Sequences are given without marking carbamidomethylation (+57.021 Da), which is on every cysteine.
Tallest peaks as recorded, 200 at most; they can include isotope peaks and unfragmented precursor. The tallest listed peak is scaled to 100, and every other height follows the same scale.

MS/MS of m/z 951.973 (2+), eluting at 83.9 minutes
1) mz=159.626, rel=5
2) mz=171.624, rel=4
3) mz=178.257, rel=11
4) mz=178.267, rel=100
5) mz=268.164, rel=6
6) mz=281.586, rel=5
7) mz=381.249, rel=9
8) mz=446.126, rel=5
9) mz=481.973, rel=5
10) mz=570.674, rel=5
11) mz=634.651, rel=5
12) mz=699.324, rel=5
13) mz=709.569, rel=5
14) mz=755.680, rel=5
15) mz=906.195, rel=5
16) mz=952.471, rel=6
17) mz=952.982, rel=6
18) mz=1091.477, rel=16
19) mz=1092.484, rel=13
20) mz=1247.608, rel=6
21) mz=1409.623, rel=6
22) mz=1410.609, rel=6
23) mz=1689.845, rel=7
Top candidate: LPGLLGNFPGPFEEEMR
Est. probability: 90%
Close rivals: nothing close
Modified residues: none
Monoisotopic mass: 1901.9346 Da
Bond coverage: 4 of 16
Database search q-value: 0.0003
Protein match: Acid ceramidase (ASAH1, A0A2I3NBT2)
Position in protein: 117-133
Residues whose order the peaks leave open: L1-G3, G6-F8, P9-R17
Ions assigned: 1091.477 (y9); 1092.484 (y9+i); 381.249 (b4); 1409.623 (y12); 268.164 (b3)

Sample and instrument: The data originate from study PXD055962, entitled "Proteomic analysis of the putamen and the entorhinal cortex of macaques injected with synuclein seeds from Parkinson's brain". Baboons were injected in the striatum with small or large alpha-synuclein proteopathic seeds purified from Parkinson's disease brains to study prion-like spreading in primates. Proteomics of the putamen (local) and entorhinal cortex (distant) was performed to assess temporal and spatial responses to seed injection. Experimental condition: organism: Papio (baboon). The proteins had been digested by trypsin. How were the spectra acquired? On Orbitrap Fusion Lumos, using HCD.